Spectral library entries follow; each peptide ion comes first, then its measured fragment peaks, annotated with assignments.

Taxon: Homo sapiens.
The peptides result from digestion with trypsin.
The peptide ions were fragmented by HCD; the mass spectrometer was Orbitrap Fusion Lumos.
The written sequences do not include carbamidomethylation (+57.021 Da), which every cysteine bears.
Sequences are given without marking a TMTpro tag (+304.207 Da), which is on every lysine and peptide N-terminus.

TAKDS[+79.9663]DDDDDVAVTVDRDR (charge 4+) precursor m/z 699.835
Masse 175.119 Int. 100.0 y(1)
Masse 223.627 Int. 61.8 y(3)²⁺
Masse 230.170 Int. 26.1
Masse 305.215 Int. 36.5 tag ion
Masse 381.199 Int. 20.3 y(6)²⁺
Masse 388.288 Int. 33.1
Masse 406.262 Int. 23.9 b(1)
Masse 428.237 Int. 24.3 y(3)-H2O
Masse 446.247 Int. 23.1 y(3)
Masse 451.320 Int. 27.6
Masse 455.305 Int. 28.6 b(3)²⁺
Masse 466.252 Int. 22.9 y(8)²⁺
Masse 515.786 Int. 72.8 y(9)²⁺
Masse 573.299 Int. 44.7 y(10)²⁺
Masse 621.982 Int. 34.0
Masse 630.813 Int. 26.6 y(11)²⁺
Masse 631.315 Int. 30.2 y(11)²⁺ 13C
Masse 675.341 Int. 19.3 precursor-H3PO4⁴⁺
Masse 675.377 Int. 31.2
Masse 675.592 Int. 80.1
Masse 675.629 Int. 23.0
Masse 680.095 Int. 41.0
Masse 681.150 Int. 24.5
Masse 681.349 Int. 19.0
Masse 681.751 Int. 19.7
Masse 688.327 Int. 21.1 y(12)²⁺
Masse 688.828 Int. 27.2 y(12)²⁺ 13C
Masse 744.365 Int. 33.6 y(6)-NH3
Masse 745.841 Int. 19.8 y(13)²⁺
Masse 759.609 Int. 28.6
Masse 834.897 Int. 56.1 b(10)-H3PO4²⁺
Masse 837.864 Int. 21.1 y(15)-H3PO4²⁺
Masse 841.071 Int. 31.7
Masse 844.406 Int. 20.2
Masse 846.742 Int. 26.4
Masse 847.075 Int. 69.2
Masse 848.746 Int. 29.1
Masse 851.185 Int. 22.0
Masse 883.886 Int. 21.1 b(10)²⁺
Masse 1190.044 Int. 32.4
Probability correct: 0.99

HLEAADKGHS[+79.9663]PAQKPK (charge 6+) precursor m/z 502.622
Masse 110.071 Int. 14.5 Imm-H
Masse 175.119 Int. 4.5
Masse 181.580 Int. 4.6
Masse 207.643 Int. 24.6
Masse 221.640 Int. 15.1 b(1)²⁺
Masse 230.170 Int. 8.1
Masse 233.180 Int. 3.9
Masse 274.690 Int. 8.5 y(2)²⁺
Masse 278.182 Int. 6.2 b(2)²⁺
Masse 305.215 Int. 35.6 tag ion
Masse 315.206 Int. 15.0
Masse 328.706 Int. 4.2
Masse 342.230 Int. 6.4
Masse 342.704 Int. 14.3 b(3)²⁺
Masse 350.743 Int. 10.1
Masse 364.741 Int. 11.0
Masse 373.746 Int. 4.8
Masse 378.222 Int. 8.9 b(4)²⁺
Masse 388.288 Int. 24.7
Masse 409.982 Int. 6.2
Masse 410.233 Int. 7.8 y(14)⁶⁺
Masse 414.278 Int. 12.8 a(1)
Masse 427.246 Int. 4.1
Masse 434.245 Int. 3.9
Masse 442.273 Int. 53.1 b(1)
Masse 451.320 Int. 20.1 y(1)
Masse 453.761 Int. 100.0
Masse 453.799 Int. 6.9
Masse 462.766 Int. 27.5
Masse 469.966 Int. 8.5
Masse 477.613 Int. 4.0 b(8)³⁺
Masse 490.841 Int. 8.9 y(3)²⁺
Masse 546.306 Int. 7.1
Masse 548.373 Int. 38.6 y(2)
Masse 554.870 Int. 8.3 y(4)²⁺
Masse 590.599 Int. 4.1
Masse 638.915 Int. 5.4 y(6)²⁺
Masse 715.916 Int. 6.0 b(8)²⁺
Masse 749.386 Int. 6.8
Masse 751.398 Int. 18.1
Probability correct: 0.99

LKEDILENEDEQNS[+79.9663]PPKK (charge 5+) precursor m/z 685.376
Masse 110.071 Int. 10.8
Masse 136.076 Int. 8.6
Masse 167.081 Int. 7.3
Masse 226.082 Int. 10.0 internal-EN-H2O
Masse 227.066 Int. 7.3 internal-ED-H2O
Masse 230.170 Int. 19.4
Masse 233.180 Int. 9.5
Masse 244.093 Int. 6.7 internal-EN
Masse 245.077 Int. 7.9 internal-ED
Masse 305.214 Int. 29.1 tag ion
Masse 323.226 Int. 6.5
Masse 359.914 Int. 17.9 y(4)³⁺
Masse 388.288 Int. 26.1
Masse 418.298 Int. 9.3 b(1)
Masse 425.804 Int. 9.9 b(2)²⁺
Masse 442.314 Int. 10.2 y(2)²⁺
Masse 451.320 Int. 56.3 y(1)
Masse 490.841 Int. 45.7 y(3)²⁺
Masse 539.368 Int. 75.9 y(4)²⁺
Masse 541.365 Int. 6.9
Masse 547.338 Int. 6.9
Masse 547.839 Int. 100.0 b(4)²⁺
Masse 552.368 Int. 6.5
Masse 573.878 Int. 21.1 y(5)-H3PO4²⁺
Masse 604.381 Int. 67.7 b(5)²⁺
Masse 630.900 Int. 21.0 y(6)-H3PO4²⁺
Masse 636.902 Int. 64.6
Masse 645.907 Int. 7.3
Masse 660.923 Int. 40.3 b(6)²⁺
Masse 661.424 Int. 40.5 b(6)²⁺ 13C
Masse 725.444 Int. 25.0 b(7)²⁺
Masse 782.466 Int. 9.7 b(8)²⁺
Masse 782.966 Int. 20.0
Masse 895.992 Int. 8.0 b(10)-NH3²⁺
Masse 904.500 Int. 14.3 b(10)²⁺
Masse 905.002 Int. 20.6 b(10)²⁺ 13C
Masse 917.591 Int. 8.9
Masse 921.605 Int. 6.9
Masse 939.551 Int. 7.2
Masse 1112.659 Int. 7.3
Probability correct: 0.99

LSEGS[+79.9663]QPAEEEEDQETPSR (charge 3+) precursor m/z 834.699
Masse 141.102 Int. 25.2 internal-PA-CO
Masse 169.097 Int. 31.9 internal-PA
Masse 175.119 Int. 29.3 y(1)
Masse 241.082 Int. 24.1
Masse 255.109 Int. 16.2
Masse 298.140 Int. 30.2 internal-PAE
Masse 305.214 Int. 24.7 tag ion
Masse 342.177 Int. 27.9 y(3)-NH3
Masse 359.204 Int. 66.2 y(3)
Masse 389.225 Int. 50.6
Masse 418.298 Int. 46.3 b(1)
Masse 444.741 Int. 18.0
Masse 451.320 Int. 18.6
Masse 460.251 Int. 41.3 y(4)
Masse 505.330 Int. 25.8 b(2)
Masse 589.294 Int. 20.5 y(5)
Masse 634.373 Int. 43.9 b(3)
Masse 691.395 Int. 16.5 b(4)
Masse 706.788 Int. 17.9
Masse 717.353 Int. 36.8 y(6)
Masse 760.415 Int. 32.3 b(5)-H3PO4
Masse 825.631 Int. 21.4
Masse 825.831 Int. 20.1
Masse 826.030 Int. 17.2
Masse 832.379 Int. 28.7 y(7)
Masse 860.479 Int. 24.0
Masse 880.248 Int. 27.3
Masse 880.448 Int. 44.1
Masse 880.648 Int. 39.7
Masse 880.849 Int. 45.9
Masse 881.051 Int. 18.4
Masse 888.474 Int. 100.0 b(6)-H3PO4
Masse 961.422 Int. 22.0 y(8)
Masse 1090.462 Int. 17.9 y(9)
Masse 1091.468 Int. 24.7
Masse 1219.505 Int. 17.3 y(10)
Masse 1220.508 Int. 22.7 y(10) 13C
Masse 1348.549 Int. 20.3 y(11)
Masse 1349.552 Int. 29.8 y(11) 13C
Masse 1517.642 Int. 16.6
Probability correct: 0.99